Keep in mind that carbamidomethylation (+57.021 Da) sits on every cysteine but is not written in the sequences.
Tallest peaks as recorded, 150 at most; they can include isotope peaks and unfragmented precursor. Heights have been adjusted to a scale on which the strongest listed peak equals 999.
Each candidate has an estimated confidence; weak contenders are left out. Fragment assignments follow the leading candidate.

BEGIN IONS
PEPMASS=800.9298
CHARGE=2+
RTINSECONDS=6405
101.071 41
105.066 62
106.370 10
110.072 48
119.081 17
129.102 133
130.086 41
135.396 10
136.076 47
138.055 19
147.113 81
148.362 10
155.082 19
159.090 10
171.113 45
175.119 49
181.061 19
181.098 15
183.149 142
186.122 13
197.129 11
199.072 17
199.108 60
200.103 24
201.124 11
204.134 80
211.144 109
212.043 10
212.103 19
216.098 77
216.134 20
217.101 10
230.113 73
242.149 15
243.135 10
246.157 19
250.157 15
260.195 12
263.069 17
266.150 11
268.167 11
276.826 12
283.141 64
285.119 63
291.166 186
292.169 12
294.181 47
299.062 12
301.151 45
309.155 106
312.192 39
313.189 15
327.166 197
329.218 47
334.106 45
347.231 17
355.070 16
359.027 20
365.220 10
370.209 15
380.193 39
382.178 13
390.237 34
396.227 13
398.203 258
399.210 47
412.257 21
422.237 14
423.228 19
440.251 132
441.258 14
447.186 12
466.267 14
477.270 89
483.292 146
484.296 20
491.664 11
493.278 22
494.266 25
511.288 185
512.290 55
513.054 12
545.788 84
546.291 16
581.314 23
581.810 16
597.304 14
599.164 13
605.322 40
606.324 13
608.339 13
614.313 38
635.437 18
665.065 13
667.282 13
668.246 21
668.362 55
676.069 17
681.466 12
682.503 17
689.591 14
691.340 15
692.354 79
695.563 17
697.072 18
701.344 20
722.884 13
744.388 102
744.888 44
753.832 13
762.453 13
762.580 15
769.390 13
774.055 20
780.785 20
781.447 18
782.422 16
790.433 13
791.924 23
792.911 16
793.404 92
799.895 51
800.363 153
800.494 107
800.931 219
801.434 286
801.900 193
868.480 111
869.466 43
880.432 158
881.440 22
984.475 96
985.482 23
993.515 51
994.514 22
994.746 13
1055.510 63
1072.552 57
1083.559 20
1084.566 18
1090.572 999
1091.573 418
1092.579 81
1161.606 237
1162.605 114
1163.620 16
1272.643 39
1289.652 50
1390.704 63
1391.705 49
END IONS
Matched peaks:
- 101.071: imm Q
- 129.102: y1-18
- 130.086: y1-17
- 147.113: y1
- 171.113: internal PT-28
- 181.098: internal PT-18
- 183.149: a2
- 186.122: y2-18
- 199.108: internal PT
- 200.103: internal QA
- 201.124: internal LS
- 204.134: y2
- 211.144: b2
- 212.103: internal TQ-18
- 216.098: internal SQ
- 217.101: internal SQ iso1
- 230.113: internal TQ
- 283.141: internal TQA-18
- 291.166: y3
- 292.169: y3 iso1
- 294.181: b3-18
- 301.151: internal TQA
- 309.155: internal PTQ-18
- 312.192: b3
- 327.166: internal PTQ
- 390.237: y4
- 398.203: internal PTQA
- 399.210: internal PTQA iso1
- 412.257: a4
- 422.237: b4-18
- 423.228: b4-17
- 440.251: b4
- 441.258: b4 iso1
- 477.270: y5
- 483.292: a5
- 484.296: a5 iso1
- 493.278: b5-18
- 494.266: b5-17
- 511.288: b5
- 512.290: b5 iso1
- 545.788: y11^2+
- 546.291: y11^2+ iso1
- 581.314: y12^2+
- 581.810: y12^2+ iso1
- 605.322: y6
- 606.324: y6 iso1
- 608.339: b6
- 614.313: internal PLSTSQ
- 692.354: y7
- 744.388: y15^2+
- 744.888: y15^2+ iso1
- 790.433: b8-18
- 791.924: p-18^2+
- 793.404: y8
- 800.931: p^2+
- 801.434: p^2+ iso1
- 880.432: y9
- 881.440: y9 iso1
- 993.515: y10
- 994.514: y10 iso1
- 1072.552: y11-18
- 1090.572: y11
- 1091.573: y11 iso1
- 1092.579: y11 iso2
- 1161.606: y12
- 1162.605: y12 iso1
- 1272.643: y13-17
- 1289.652: y13
- 1390.704: y14
- 1391.705: y14 iso1
Interpretation: LPTQAPLSTSQSVSGK, probability 0.99
Modified residues: none; Chemical formula: C68H117N19O25; Calculated monoisotopic mass: 1599.8468 Da; Source protein: Spermatogenesis-associated protein 31E1 (SPATA31E1, Q6ZUB1); Species: Homo sapiens; Measured neutral mass: 1599.845 Da

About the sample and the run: Source organism: Homo sapiens. Conditions of this sample: material: ejaculated spermatozoa. The peptides come from proteins digested with trypsin. Fragmented by HCD.